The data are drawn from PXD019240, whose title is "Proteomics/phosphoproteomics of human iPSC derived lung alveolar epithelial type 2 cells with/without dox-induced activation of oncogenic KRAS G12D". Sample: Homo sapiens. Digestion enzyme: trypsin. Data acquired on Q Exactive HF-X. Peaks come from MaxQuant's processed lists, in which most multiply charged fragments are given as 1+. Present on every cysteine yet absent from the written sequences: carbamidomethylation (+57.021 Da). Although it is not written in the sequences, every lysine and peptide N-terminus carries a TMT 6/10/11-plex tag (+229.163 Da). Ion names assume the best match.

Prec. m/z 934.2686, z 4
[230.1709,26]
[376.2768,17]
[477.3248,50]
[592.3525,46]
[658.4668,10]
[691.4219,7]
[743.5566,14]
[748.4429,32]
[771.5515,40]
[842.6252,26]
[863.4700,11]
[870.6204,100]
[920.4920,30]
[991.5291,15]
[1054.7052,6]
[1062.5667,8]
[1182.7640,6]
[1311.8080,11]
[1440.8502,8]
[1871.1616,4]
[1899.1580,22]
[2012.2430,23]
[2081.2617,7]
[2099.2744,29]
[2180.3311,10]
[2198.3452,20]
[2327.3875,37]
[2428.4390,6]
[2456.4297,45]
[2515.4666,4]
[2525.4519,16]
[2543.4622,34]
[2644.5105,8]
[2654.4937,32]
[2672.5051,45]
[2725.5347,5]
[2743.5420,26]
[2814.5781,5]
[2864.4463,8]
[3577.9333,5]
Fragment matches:
230.1709: intact tag
376.2768: y1
477.3248: y2
592.3525: y3
658.4668: b2
691.4219: y4
743.5566: a3
748.4429: y5
771.5515: b3
842.6252: a4
863.4700: y6
870.6204: b4
920.4920: y7
991.5291: y8
1054.7052: b6
1062.5667: y9
1182.7640: b7
1311.8080: b8
1440.8502: b9
1871.1616: a11
1899.1580: b11
2012.2430: b12
2081.2617: b13-H2O
2099.2744: b13
2180.3311: b14-H2O
2198.3452: b14
2327.3875: b15
2428.4390: a16
2456.4297: b16
2515.4666: a17
2525.4519: b17-H2O
2543.4622: b17
2644.5105: a18
2654.4937: b18-H2O
2672.5051: b18
2725.5347: b19-H2O
2743.5420: b19
2814.5781: b20
2864.4463: y23
Hits:
1. AKLVPSQEETKLSVEESEAAGDGVDTK, probability 0.99
PTMs: only the fixed ones; Elemental formula: C150[13C]16H277N35[15N]4O56; Theoretical neutral mass: 3733.0445 Da; Backbone bonds with an ion: 23 of 26; From protein: Nuclear autoantigenic sperm protein (NASP, P49321); Residues: 416-442; Protein's organism: Homo sapiens; Neutral mass: 3733.045 Da; Order not fixed by the main ion series: A1-K2, P5-S6, T10-K11